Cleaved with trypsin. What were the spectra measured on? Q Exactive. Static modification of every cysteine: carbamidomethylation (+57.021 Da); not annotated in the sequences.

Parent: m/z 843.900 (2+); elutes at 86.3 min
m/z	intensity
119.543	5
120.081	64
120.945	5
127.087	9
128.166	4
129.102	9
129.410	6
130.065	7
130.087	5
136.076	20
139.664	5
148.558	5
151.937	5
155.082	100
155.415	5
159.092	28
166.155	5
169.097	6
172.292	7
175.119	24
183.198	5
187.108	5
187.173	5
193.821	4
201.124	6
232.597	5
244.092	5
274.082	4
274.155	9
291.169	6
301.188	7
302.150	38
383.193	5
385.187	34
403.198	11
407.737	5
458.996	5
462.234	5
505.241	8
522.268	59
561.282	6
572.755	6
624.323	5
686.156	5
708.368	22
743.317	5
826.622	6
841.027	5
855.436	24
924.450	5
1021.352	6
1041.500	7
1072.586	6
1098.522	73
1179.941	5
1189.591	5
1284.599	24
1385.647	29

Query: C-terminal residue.
Arginine, written R.

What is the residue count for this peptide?
It contains 15 residues.

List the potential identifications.
1) PGFTWGGEFSVPSYR	0.99

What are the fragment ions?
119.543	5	none
120.081	64	imm F
120.945	5	none
127.087	9	a2
128.166	4	none
129.102	9	none
129.410	6	none
130.065	7	none
130.087	5	none
136.076	20	imm Y
139.664	5	none
148.558	5	none
151.937	5	none
155.082	100	b2
155.415	5	none
159.092	28	imm W
166.155	5	none
169.097	6	int SV-H2O
172.292	7	none
175.119	24	y1
183.198	5	none
187.108	5	int SV
187.173	5	none
193.821	4	none
201.124	6	none
232.597	5	none
244.092	5	int GGE
274.082	4	none
274.155	9	a3
291.169	6	none
301.188	7	none
302.150	38	b3
383.193	5	none
385.187	34	b4-H2O
403.198	11	b4
407.737	5	none
458.996	5	none
462.234	5	none
505.241	8	y4-NH3
522.268	59	y4
561.282	6	none
572.755	6	none
624.323	5	none
686.156	5	none
708.368	22	y6
743.317	5	none
826.622	6	none
841.027	5	none
855.436	24	y7
924.450	5	none
1021.352	6	none
1041.500	7	y9
1072.586	6	none
1098.522	73	y10
1179.941	5	none
1189.591	5	none
1284.599	24	y11
1385.647	29	y12

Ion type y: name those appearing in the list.
y1, y4, y6, y7, y9, y10, y11 and y12.

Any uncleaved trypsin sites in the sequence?
The peptide contains none.